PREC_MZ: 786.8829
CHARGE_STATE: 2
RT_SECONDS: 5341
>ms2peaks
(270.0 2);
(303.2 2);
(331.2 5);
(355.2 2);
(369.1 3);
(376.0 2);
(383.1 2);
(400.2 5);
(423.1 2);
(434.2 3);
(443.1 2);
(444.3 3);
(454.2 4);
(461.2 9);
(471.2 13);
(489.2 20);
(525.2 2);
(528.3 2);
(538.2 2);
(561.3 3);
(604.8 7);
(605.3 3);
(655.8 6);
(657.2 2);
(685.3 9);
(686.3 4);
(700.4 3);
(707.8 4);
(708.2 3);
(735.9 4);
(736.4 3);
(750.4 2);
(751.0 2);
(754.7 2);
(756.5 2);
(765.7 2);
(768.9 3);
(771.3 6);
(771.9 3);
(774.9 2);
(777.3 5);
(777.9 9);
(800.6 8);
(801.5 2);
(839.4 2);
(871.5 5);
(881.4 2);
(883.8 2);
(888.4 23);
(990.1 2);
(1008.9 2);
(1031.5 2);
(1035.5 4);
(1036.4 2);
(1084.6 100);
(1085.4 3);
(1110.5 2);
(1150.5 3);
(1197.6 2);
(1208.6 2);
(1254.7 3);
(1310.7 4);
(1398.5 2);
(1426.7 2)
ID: ASC(cam)GLPVSTYFSGVK
Match confidence: high
Modifications: carbamidomethylation on C3
Molecular formula: C70H109N17O22S
Theoretical neutral mass: 1571.7654 Da
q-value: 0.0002
Protein match: glycerol kinase (AB1Y20_011420, A0AB34IQ28)
Protein positions: 150-164
Observed mass: 1571.751 Da
Order not fixed by the main ion series: A1-S2, G4-L5, P6-V7, S8-T9, Y10-V14
What each peak is: 461.2 = a5 | 471.2 = b5-H2O | 489.2 = b5 | 685.3 = b7 | 686.3 = b7 isotope | 700.4 = y6 | 707.8 = y13++ | 777.9 = precursor-H2O++ | 871.5 = y8-NH3 | 888.4 = y8 | 1084.6 = y10 | 1085.4 = y10 isotope | 1254.7 = y12 | 1426.7 = b14

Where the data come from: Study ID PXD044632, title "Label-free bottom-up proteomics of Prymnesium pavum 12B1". Sample from Prymnesium parvum. Lyophilized cells lysed in urea/SDS buffer, sonicated, reduced (DTT), alkylated (IAA), trypsin digested; nanoLC C18 (150 mm) 183-min gradient, Orbitrap Fusion positive mode, data-dependent HCD with ion-trap MS2. Digestion protease: trypsin. How were the spectra acquired? On Orbitrap Fusion, using CID. The fragment scans are low resolution (about ±0.5 m/z).